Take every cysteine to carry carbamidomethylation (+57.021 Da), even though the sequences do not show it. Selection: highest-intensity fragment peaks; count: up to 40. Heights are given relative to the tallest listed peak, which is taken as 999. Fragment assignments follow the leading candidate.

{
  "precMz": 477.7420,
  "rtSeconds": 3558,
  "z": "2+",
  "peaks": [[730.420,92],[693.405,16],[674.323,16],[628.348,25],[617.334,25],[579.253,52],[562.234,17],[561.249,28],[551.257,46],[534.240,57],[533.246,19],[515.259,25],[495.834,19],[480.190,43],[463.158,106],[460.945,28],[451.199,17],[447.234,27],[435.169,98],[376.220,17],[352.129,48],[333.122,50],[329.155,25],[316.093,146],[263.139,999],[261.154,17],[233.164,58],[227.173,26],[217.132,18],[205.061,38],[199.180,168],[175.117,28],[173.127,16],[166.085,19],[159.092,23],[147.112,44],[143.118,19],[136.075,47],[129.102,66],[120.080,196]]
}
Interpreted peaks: y1-H2O at 129.102; imm(Y) at 136.075; y1 at 147.112; b2 at 263.139; b3 at 376.220; y5-H2O at 561.249; y5-NH3 at 562.234; y5 at 579.253; y6-H2O at 674.323
Candidate peptides:
1. VYLTESDK 80%

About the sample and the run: Sample: Arabidopsis thaliana. Conditions of this sample: strain: Col-0; material: seedling nuclei; time: 15-day-old seedlings; medium: MS medium with 1% sucrose; extract: nuclear protein extract. Digest: trypsin. The peptides were measured on Q Exactive Plus.